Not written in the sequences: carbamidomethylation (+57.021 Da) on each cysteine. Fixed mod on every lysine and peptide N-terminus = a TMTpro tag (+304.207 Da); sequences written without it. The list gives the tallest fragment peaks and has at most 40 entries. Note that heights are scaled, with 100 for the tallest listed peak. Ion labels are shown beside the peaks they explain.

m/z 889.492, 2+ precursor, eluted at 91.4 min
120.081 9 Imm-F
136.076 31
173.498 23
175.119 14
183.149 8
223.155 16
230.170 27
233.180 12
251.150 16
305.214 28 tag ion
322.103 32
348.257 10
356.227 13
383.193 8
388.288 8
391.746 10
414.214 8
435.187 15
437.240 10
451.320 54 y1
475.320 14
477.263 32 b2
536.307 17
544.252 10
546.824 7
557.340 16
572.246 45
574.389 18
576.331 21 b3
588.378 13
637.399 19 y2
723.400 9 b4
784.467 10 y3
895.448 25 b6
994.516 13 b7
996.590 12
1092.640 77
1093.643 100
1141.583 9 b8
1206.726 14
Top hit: GDVFGDVFWK (firm)
Calculated mass: 1776.9696 Da
Cleavages seen: 7 of 9
Protein: Voltage-gated delayed rectifier potassium channel KCNH1 (Kcnh1, Q63472)
Location: 614-623
Species: Rattus norvegicus
Residues the ladder does not order: G1-D2, G5-D6

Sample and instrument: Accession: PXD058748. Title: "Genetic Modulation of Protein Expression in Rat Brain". The sample was sourced from Rattus norvegicus. Conditions of this sample: material: whole brain. Protein cleavage by trypsin. Data were collected with HCD fragmentation on Orbitrap Fusion.